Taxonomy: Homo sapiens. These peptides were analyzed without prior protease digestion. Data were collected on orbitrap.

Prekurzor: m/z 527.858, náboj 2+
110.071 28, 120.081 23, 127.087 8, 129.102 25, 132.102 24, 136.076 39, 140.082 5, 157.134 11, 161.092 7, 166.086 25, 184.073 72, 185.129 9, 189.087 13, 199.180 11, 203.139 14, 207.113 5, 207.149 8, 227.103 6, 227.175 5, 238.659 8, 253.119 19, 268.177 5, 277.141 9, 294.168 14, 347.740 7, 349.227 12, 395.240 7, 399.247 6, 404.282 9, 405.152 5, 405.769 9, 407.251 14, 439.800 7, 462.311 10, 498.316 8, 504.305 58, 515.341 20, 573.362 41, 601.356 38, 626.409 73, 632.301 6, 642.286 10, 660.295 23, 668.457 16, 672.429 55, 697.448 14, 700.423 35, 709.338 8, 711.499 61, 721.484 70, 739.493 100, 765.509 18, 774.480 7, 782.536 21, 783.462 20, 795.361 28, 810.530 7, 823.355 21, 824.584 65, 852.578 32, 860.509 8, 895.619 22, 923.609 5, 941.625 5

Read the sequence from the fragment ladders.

The uncharged mass of the precursor at m/z 527.858 (2+) is 1053.701 Da.

Stepping through the b ions from the N-terminus, beginning from a proton (1.007):
b? 399.247: +398.240 = a gap of unknown composition
b? 498.316: +99.069 = V
b? 626.409: +128.093 = K
b? 739.493: +113.084 = L/I
b? 852.578: +113.085 = L/I
b? 923.609: +71.031 = A
Remainder from the last b ion to MH+ minus water: 113.09 = L/I

These singly charged ions give only part of the sequence: <398.240>VKLLAL. I and L are not distinguished.

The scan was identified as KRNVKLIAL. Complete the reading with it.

398.240 Da is KRN, whose residues add up to 398.239.
Its calculated mass is 1053.702 Da, and the precursor gives 1053.701.

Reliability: firm, 99%
Marked peaks: 132.102 y1, 203.139 y2, 399.247 b3, 498.316 b4, 626.409 b5, 739.493 b6, 852.578 b7, 923.609 b8, 462.311 b8²⁺, 185.129 y2-H2O, 268.177 b2-NH3, 721.484 b6-H2O, 711.499 a6, 824.584 a7, 895.619 a8
Probable second peptide in the scan: HRLPPVTSF/2 at m/z 527.30, with 166.086 y1, 253.119 y2, 294.168 b2, 407.251 b3, 504.305 b4, 601.356 b5, 700.423 b6